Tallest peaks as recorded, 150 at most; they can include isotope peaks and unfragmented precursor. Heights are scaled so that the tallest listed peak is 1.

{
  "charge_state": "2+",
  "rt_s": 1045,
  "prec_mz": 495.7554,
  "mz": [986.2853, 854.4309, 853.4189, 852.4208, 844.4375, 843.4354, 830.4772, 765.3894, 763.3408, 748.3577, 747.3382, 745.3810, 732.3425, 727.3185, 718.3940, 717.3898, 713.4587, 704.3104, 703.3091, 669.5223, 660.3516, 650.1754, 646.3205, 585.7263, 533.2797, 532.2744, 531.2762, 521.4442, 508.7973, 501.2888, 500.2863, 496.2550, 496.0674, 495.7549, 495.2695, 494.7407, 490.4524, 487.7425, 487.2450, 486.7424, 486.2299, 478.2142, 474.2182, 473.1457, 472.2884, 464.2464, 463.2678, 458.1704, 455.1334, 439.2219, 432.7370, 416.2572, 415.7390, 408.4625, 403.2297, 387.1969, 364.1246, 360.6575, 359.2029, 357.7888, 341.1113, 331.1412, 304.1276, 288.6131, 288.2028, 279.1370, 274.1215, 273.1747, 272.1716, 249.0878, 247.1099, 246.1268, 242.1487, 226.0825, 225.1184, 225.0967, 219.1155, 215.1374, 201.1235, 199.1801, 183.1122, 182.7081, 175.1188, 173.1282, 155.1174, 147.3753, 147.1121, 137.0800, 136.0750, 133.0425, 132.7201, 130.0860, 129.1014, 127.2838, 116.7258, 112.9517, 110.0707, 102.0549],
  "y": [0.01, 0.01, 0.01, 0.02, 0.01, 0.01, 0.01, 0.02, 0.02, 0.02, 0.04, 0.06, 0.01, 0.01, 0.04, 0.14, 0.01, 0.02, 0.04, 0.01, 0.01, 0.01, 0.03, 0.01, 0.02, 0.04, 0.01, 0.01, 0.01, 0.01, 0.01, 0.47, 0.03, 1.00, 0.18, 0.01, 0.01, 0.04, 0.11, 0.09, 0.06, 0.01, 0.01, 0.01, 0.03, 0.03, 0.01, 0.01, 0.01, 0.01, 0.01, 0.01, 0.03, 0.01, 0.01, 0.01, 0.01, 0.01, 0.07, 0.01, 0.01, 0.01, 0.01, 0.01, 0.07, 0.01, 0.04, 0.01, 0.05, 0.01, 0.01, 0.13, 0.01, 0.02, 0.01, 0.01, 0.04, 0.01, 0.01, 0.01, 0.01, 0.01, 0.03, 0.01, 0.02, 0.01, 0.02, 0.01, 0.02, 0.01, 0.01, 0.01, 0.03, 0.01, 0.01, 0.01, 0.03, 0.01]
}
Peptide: C[Carbamidomethyl]LGKEDIR, probability 0.99
PTMs: carbamidomethylation on C1
Formula: C40H71N13O14S
Monoisotopic mass: 989.4964 Da
Mass error: -0.2 ppm
Bonds covered: 7 of 7
Stretches of unproven order: none
Labelled peaks:
102.05	imm(E)
133.04	a1
175.12	y1
246.13	a2
274.12	b2
288.20	y2
331.14	b3
359.20	y6^2
403.23	y3
415.74	y7^2
486.74	precursor-18^2
487.25	precursor-17^2
487.74	precursor-17^2+i
495.75	precursor^2
496.26	precursor^2+i
532.27	y4
533.28	y4+i
703.31	b6
704.31	b6+i
717.39	y6
718.39	y6+i
830.48	y7

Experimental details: Fragmentation | HCD. Sample: chemically synthesised peptides.